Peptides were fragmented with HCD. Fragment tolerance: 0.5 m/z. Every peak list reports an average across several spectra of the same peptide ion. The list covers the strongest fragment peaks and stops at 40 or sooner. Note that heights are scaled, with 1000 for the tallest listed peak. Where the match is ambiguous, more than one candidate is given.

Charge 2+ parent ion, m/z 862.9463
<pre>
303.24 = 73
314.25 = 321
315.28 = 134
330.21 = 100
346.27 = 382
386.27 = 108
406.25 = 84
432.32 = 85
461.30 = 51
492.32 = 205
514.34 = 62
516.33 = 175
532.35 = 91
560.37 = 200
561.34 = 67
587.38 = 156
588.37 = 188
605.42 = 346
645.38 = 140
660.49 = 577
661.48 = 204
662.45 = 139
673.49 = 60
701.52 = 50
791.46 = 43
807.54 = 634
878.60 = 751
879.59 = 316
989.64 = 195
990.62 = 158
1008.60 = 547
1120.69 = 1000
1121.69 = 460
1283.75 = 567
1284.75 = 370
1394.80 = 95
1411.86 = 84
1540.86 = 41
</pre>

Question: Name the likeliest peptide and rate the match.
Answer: LAEQYIEAFSNLAQK (0.99)

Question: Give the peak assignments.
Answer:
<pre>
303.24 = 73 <?>
314.25 = 321 <b3+>
315.28 = 134 <?>
330.21 = 100 <?>
346.27 = 382 <y3+>
386.27 = 108 <?>
406.25 = 84 <?>
432.32 = 85 <?>
461.30 = 51 <?>
492.32 = 205 <?>
514.34 = 62 <?>
516.33 = 175 <?>
532.35 = 91 <?>
560.37 = 200 <?>
561.34 = 67 <?>
587.38 = 156 <b5-H2O+>
588.37 = 188 <b5-NH3+>
605.42 = 346 <b5+>
645.38 = 140 <?>
660.49 = 577 <y6+>
661.48 = 204 <y6+ iso1>
662.45 = 139 <?>
673.49 = 60 <?>
701.52 = 50 <b6-NH3+>
791.46 = 43 <?>
807.54 = 634 <y7+>
878.60 = 751 <y8+>
879.59 = 316 <y8+ iso1>
989.64 = 195 <y9-H2O+>
990.62 = 158 <?>
1008.60 = 547 <?>
1120.69 = 1000 <y10+>
1121.69 = 460 <y10+ iso1>
1283.75 = 567 <y11+>
1284.75 = 370 <y11+ iso1>
1394.80 = 95 <y12-NH3+>
1411.86 = 84 <y12+>
1540.86 = 41 <y13+>
</pre>

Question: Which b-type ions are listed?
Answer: b3 and b5.